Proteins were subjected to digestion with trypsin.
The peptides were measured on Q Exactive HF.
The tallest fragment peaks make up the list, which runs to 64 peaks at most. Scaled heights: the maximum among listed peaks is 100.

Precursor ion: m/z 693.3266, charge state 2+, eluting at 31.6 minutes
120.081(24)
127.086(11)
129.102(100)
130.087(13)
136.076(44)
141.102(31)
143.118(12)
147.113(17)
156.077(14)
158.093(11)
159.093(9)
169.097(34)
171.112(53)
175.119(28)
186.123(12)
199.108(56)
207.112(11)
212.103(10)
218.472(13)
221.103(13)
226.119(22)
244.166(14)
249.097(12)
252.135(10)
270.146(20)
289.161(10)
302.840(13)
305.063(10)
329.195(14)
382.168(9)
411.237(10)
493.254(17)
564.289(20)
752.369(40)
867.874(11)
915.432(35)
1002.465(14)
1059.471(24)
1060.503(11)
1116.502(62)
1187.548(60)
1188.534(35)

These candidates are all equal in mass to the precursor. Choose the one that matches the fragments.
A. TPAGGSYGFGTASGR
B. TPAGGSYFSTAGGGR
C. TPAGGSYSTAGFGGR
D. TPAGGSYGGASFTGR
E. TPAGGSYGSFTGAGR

Option: C; peptide: TPAGGSYSTAGFGGR. The b and y ion matches total 9 for A, 10 for B, 12 for C, 9 for D and 9 for E.

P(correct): 99%
Labelled peaks: 120.081: imm(F) | 136.076: imm(Y) | 141.102: internal PA-CO | 158.093: y1-NH3 | 169.097: internal PA | 171.112: a2 | 175.119: y1 | 199.108: b2 | 226.119: internal PAG | 252.135: b3-H2O | 270.146: b3 | 289.161: y3 | 493.254: y5 | 564.289: y6 | 752.369: y8 | 915.432: y9 | 1002.465: y10 | 1059.471: y11 | 1116.502: y12 | 1187.548: y13